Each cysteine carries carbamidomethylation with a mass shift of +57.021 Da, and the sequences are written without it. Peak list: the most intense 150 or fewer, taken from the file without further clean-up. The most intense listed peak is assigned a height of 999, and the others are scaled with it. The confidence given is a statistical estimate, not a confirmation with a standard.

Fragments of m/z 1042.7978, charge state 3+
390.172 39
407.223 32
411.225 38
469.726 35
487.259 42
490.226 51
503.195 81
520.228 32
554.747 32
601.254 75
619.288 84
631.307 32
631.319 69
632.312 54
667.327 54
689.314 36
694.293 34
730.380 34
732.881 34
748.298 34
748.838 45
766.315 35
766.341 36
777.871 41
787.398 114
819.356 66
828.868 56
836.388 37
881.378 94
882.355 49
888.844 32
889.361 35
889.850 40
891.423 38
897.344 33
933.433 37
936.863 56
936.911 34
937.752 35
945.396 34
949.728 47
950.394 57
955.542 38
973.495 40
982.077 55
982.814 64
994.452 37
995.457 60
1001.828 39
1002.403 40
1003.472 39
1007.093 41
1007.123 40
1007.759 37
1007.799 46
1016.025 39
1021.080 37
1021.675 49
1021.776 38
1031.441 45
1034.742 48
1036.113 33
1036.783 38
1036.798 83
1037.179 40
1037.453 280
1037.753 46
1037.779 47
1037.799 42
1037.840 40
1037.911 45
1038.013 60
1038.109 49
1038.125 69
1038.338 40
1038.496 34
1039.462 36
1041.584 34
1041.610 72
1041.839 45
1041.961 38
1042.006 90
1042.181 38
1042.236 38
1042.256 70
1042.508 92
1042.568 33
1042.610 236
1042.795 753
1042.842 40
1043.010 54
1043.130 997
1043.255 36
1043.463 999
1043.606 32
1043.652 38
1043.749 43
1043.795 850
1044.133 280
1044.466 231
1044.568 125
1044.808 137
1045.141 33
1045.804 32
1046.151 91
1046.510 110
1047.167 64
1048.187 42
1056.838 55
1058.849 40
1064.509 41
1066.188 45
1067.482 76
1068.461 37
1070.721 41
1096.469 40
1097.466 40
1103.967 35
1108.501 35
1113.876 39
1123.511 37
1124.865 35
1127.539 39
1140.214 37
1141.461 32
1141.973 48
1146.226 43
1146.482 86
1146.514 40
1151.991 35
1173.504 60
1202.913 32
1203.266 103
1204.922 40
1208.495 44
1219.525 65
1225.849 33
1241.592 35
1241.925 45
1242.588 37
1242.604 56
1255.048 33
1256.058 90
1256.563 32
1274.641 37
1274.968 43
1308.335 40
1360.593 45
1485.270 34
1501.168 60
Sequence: QNFEVAFSSAETHADCPQLLDTEDM[Oxidation]VR, 60%
Fragment matches:
1043.463,precursor+++ 2nd isotope
1043.130,precursor+++ isotope
1042.795,precursor+++
881.378,y7
1036.798,precursor-H2O+++
601.254,b5-NH3
819.356,b7-NH3
1219.525,y21++
950.394,y16-NH3++
1360.593,y24-NH3++
390.172,b3
836.388,b7
994.452,y8
1123.511,b20++
766.341,y6
689.314,b6
889.361,b16-NH3++
1255.048,y22++

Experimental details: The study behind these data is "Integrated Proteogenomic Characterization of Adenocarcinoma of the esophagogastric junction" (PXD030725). The sample was taken from Homo sapiens. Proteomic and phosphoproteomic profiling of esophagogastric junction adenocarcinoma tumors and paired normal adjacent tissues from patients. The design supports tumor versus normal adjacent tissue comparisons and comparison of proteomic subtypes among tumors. Recorded for this sample: material: esophagogastric junction tissue. Cleavage enzyme: trypsin. The instrument in this experiment was autoflex.